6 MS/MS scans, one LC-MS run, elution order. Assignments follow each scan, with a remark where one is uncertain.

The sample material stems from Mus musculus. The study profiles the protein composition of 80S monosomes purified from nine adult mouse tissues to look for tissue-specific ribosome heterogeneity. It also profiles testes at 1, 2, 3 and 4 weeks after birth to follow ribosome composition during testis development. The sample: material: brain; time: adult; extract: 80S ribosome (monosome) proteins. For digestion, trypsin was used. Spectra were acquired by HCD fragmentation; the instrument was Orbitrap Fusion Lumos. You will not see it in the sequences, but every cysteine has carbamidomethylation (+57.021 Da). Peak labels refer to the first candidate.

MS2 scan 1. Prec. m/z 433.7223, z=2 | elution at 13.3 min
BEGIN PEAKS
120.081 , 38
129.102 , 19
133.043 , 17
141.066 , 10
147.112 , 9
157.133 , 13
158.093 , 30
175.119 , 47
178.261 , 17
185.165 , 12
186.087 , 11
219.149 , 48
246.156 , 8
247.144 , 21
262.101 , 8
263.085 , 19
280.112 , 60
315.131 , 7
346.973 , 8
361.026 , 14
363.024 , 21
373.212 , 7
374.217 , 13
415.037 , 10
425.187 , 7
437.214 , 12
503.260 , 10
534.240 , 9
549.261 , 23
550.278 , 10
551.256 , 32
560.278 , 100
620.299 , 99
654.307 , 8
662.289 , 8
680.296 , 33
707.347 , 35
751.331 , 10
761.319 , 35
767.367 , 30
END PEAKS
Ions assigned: y1 +R = 175.119, y5 = 549.261, y6 +A = 620.299, y7 +F = 767.367, b2 +VF = 247.144, y1-NH3 = 158.093, a2 = 219.149, Imm-F = 120.081
Likeliest peptide: VFASSAER, leaning
Probable co-eluting peptide: CFGEQAR [z=2] - y2 = 246.156, y3 = 374.217, y4 = 503.260, y5 = 560.278, y6 = 707.347

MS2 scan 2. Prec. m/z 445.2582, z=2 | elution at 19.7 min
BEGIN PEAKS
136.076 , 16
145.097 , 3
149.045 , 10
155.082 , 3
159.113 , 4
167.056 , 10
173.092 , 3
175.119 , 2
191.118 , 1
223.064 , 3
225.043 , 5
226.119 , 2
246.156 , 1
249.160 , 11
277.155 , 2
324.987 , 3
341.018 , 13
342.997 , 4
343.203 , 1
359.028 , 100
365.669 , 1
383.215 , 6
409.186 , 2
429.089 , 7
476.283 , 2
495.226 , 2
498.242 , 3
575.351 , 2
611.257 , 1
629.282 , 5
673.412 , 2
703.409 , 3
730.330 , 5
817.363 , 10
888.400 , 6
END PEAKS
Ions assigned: y1 +R = 175.119, y4 +STL = 476.283, y5 +V = 575.351, y6 +Q = 703.409, y6-H2O^2 = 343.203, a2 = 159.113
Likeliest peptide: SVQVSTLR, leaning
Probable co-eluting peptide: YLATASTMDHAR [z=3] - y2 = 246.156, b2 = 277.155, y3 = 383.215, y4 = 498.242, y5 = 629.282, y6 = 730.330, y7 = 817.363, y8 = 888.400

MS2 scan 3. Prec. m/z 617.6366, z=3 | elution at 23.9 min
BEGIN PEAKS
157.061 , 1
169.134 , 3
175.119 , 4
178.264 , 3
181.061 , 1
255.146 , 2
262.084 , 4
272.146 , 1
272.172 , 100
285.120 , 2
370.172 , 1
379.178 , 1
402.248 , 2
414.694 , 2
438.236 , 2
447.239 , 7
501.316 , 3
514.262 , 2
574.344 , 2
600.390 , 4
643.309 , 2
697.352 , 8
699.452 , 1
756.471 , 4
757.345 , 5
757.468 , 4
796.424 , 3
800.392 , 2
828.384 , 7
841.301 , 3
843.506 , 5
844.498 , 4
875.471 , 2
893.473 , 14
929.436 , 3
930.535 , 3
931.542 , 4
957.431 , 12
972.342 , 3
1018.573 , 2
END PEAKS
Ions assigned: no ion series assigned
Likeliest peptide: not identified
A peptide near this m/z would explain some peaks: LREDENAEPVGTTYQK [z=3] - y3 = 438.236, b4 = 514.262, b5 = 643.309, y6 = 697.352, b6 = 757.345, y7 = 796.424, b7 = 828.384, y8 = 893.473, b8 = 957.431

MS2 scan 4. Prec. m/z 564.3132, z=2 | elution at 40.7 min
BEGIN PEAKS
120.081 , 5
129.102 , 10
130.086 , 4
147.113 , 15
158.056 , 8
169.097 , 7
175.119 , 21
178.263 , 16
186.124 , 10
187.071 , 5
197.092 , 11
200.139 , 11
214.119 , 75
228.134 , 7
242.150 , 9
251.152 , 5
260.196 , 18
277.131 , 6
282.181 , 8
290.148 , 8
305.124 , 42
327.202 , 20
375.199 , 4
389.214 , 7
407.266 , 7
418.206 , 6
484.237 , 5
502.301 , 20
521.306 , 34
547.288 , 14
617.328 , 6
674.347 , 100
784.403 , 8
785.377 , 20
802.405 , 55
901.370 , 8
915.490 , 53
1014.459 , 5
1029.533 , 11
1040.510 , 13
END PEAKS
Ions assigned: no ion series assigned
Likeliest peptide: no confident match
A peptide near this m/z would explain some peaks: VNLQGDIVDR [z=2] - y1 = 175.119, b2 = 214.119, y2 = 290.148, b3 = 327.202, y3 = 389.214, y4 = 502.301, y5 = 617.328, y6 = 674.347, y7 = 802.405, y8 = 915.490, y9 = 1029.533

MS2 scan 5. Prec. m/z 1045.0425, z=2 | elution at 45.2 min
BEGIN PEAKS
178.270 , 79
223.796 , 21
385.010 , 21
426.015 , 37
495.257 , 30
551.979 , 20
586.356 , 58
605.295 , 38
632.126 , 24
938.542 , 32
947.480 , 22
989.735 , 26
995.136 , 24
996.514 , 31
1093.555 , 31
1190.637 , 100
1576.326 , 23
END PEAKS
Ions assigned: y5 = 586.356, y11 = 1190.637, b11 = 996.514, b12 +P = 1093.555, b6-H2O = 495.257, int(PPPPTD) = 605.295
Likeliest peptide: GASPVTPSTTPPPPTDPQLTK, tentative

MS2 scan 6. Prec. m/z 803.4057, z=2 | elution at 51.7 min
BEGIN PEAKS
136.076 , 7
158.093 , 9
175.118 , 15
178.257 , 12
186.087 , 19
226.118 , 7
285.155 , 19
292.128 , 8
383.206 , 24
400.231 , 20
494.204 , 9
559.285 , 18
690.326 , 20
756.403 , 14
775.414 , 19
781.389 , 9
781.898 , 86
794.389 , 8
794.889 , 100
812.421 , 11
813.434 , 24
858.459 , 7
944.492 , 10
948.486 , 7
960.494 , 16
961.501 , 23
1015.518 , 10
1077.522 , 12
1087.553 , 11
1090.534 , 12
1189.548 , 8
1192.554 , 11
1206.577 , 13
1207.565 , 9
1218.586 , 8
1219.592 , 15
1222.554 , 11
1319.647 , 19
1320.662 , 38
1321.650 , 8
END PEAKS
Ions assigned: no ion series assigned
Likeliest peptide: none found